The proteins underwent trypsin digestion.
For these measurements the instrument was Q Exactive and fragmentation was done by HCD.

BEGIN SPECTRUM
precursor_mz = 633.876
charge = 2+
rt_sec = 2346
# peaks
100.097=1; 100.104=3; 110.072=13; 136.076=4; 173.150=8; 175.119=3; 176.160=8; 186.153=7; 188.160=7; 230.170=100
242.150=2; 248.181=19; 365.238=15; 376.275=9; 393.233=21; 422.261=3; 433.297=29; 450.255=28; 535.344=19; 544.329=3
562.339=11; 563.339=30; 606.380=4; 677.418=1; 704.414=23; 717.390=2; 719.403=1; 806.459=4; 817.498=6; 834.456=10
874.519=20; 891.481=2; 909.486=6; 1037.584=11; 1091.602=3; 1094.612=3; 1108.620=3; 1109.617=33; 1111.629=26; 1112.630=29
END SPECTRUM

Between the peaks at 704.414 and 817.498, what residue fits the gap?
It works out to 113.084, which fits leucine or isoleucine (L/I) (residue mass 113.084).

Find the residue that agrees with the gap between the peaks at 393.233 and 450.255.
A gap of 57.022 fits glycine (G), residue mass 57.021.

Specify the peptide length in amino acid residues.
Length: 8 residues.

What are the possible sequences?
  [TMT6plex]-YGLAAEGK[TMT6plex] [99%]

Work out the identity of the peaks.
[(376.275, "y1"), (433.297, "y2"), (562.339, "y3"), (704.414, "y5"), (817.498, "y6"), (874.519, "y7"), (393.233, "b1"), (450.255, "b2"), (563.339, "b3"), (834.456, "b6"), (891.481, "b7"), (544.329, "y3-H2O"), (365.238, "a1"), (422.261, "a2"), (535.344, "a3"), (806.459, "a6"), (242.150, "GLA internal"), (136.076, "imm Y"), (230.170, "intact tag")]

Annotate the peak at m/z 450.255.
m/z 450.255: b2, the first 2 residues (YG), charge 1+.